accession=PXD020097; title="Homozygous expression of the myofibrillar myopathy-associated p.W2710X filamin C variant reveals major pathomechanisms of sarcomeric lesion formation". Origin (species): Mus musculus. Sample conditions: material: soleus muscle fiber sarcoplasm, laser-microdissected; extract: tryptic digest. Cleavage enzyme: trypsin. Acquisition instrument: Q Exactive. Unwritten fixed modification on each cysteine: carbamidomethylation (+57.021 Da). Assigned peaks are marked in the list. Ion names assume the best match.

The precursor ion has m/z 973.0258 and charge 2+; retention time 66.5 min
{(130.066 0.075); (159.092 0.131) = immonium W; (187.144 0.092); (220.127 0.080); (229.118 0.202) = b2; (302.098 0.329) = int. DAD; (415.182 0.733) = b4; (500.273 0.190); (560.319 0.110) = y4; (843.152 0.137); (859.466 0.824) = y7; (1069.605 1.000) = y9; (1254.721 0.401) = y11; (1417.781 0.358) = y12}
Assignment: IDADIYGKPIPTTQWVK (90%)
Modifications: none
Calculated monoisotopic mass: 1944.0357 Da
Precursor error: +0.7 ppm
Intensity explained: 88%
Backbone bonds with an ion: 7 of 16
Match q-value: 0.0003
Protein match: Titin (Ttn, A2ASS6)
Position in protein: 24352-24368
Taxon: Mus musculus